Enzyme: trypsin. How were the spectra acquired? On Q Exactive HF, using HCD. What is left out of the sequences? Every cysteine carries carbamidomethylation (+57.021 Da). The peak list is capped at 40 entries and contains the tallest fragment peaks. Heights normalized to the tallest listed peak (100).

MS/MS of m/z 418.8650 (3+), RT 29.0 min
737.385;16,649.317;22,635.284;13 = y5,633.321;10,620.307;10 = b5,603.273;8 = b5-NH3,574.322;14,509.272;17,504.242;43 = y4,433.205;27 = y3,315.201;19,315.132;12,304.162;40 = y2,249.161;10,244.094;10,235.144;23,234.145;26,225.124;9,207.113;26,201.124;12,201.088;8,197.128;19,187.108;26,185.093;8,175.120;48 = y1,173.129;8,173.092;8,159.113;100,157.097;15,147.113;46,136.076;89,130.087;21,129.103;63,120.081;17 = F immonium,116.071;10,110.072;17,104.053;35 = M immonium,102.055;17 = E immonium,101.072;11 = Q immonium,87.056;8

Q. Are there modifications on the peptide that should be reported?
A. The answer is no.

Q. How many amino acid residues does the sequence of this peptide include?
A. A total of 10 residues.

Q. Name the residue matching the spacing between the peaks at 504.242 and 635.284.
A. The residue matching the gap of 131.042 is methionine (M), residue mass 131.040.

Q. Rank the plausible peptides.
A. KFESQMAEER (0.99)

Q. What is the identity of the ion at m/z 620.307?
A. The ion b5 gives the peak at m/z 620.307; it corresponds to the first 5 residues (KFESQ), charge 1+.

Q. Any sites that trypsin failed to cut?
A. 1, located after K1.